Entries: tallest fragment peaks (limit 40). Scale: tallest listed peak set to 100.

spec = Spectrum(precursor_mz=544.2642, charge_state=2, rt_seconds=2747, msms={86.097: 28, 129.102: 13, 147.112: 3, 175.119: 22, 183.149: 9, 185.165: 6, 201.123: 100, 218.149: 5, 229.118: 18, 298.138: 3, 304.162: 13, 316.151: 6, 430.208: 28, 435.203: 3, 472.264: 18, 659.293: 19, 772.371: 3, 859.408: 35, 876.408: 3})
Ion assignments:
147.112,y1
435.203,y3
659.293,y5
772.371,y6
859.408,y7
430.208,y7 2+
229.118,b2
316.151,b3
129.102,y1-H2O
298.138,b3-H2O
201.123,a2
86.097,L/I immonium
Sequence: DISLSHC[Carbamidomethyl]QK
Certainty: 0.99
Close rivals: nothing close
Mods: carbamidomethylation on C7 | Elemental formula: C44H74N14O16S | Monoisotopic mass: 1086.5128 Da | Mass error: +1.0 ppm | Intensity explained: 77% | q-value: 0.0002 | Source protein: Arginine--tRNA ligase (argS, Q88CU1) | Neutral mass: 1086.514 Da

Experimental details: Species: Pseudomonas putida KT2440. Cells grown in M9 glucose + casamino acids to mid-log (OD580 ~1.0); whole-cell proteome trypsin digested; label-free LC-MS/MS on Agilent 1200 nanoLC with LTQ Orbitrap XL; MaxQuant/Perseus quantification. Sample details: strain: PaW85 (KT2440 isogenic); material: whole cells; genotype: wild type; medium: M9 glucose + casamino acids; time: mid-log phase. Protein digestion was performed with trypsin. Spectrometer: LTQ Orbitrap XL.